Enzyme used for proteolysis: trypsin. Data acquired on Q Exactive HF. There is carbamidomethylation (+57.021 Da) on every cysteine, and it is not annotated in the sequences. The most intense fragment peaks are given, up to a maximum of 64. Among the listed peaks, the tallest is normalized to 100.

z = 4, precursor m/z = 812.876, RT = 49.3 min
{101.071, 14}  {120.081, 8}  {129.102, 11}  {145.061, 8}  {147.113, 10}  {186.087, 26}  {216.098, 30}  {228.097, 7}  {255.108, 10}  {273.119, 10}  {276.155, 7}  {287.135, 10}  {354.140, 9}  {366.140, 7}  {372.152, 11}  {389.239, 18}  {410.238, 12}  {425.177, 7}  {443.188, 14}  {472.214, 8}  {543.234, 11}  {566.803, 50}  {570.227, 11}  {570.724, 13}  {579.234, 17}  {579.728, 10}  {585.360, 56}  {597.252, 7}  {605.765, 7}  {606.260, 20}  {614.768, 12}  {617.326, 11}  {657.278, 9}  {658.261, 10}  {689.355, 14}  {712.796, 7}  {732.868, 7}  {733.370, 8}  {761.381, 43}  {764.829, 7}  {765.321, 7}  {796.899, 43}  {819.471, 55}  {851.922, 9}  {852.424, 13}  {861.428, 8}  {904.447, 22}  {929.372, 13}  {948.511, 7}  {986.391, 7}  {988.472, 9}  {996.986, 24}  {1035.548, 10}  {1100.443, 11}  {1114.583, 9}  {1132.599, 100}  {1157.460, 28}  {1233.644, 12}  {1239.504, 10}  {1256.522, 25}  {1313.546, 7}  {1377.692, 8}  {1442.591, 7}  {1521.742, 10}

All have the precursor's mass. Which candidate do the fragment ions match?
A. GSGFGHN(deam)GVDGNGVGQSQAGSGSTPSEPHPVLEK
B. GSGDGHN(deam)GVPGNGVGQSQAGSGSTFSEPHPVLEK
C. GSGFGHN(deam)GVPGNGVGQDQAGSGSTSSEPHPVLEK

GSGFGHN(deam)GVDGNGVGQSQAGSGSTPSEPHPVLEK (A).

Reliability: 0.95
Fragment ions:
y1 +K: 147.11
y2 +E: 276.16
y3 +L: 389.24
y5 +PV: 585.36
y7 +PH: 819.47
y7(2+): 410.24
y8 +E: 948.51
y9 +S: 1035.55
y10 +P: 1132.60
y10(2+): 566.80
y11 +T: 1233.64
y11(2+): 617.33
y13 +GS: 1377.69
y13(2+): 689.36
y14(2+) +S: 732.87
y15 +G: 1521.74
y15(2+): 761.38
y16(2+) +A: 796.90
y18(2+) +SQ: 904.45
y20(2+) +GQ: 996.99
b2 +GS: 145.06
b6: 543.23
b7 +N(deam): 658.26
b10 +GVD: 929.37
b11 +G: 986.39
b12 +N: 1100.44
b13 +G: 1157.46
b13(2+): 579.23
b14 +V: 1256.52
b15 +G: 1313.55
b15(2+): 657.28
b17(2+) +QS: 764.83
y1-18: 129.10
y10-18: 1114.58
y17-18(2+): 851.92
y17-17(2+): 852.42
y20-17(2+): 988.47
b13-18(2+): 570.23
b13-17(2+): 570.72
b14-17: 1239.50
b16-17(2+): 712.80
internal GQ: 186.09
internal QS: 216.10
internal GQS-18: 255.11
internal GQS: 273.12
internal SQA: 287.14
immonium Q: 101.07
immonium F: 120.08
y14(2+)+i: 733.37